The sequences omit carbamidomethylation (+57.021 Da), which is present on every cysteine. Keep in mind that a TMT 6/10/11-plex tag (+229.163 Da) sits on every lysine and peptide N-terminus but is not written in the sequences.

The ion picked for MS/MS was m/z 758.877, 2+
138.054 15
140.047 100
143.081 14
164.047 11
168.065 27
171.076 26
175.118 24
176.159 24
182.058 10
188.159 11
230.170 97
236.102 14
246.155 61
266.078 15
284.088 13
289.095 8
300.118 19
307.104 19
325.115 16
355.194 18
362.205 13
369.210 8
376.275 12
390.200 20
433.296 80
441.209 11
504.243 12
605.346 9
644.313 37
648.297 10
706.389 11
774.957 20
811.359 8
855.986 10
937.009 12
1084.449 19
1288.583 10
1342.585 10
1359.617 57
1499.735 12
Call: CNSGYTGDGK, 99%
Chemical formula: C57[13C]8H103N15[15N]2O22S | Calculated mass: 1515.7393 Da | Bond coverage: 7 of 9 | Organism: Nematostella vectensis | Observed mass: 1515.739 Da
Matched peaks:
* 230.170 = whole tag
* 362.205 = a1
* 376.275 = y1
* 390.200 = b1
* 433.296 = y2
* 504.243 = b2
* 605.346 = y4
* 648.297 = b4
* 706.389 = y5
* 811.359 = b5
* 1084.449 = b8

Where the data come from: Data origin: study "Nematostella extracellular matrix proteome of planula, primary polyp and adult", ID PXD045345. Species of origin: Nematostella vectensis. Sample details: material: decellularized mesoglea (extracellular matrix). Enzyme used for proteolysis: trypsin. Instrument used: Q Exactive.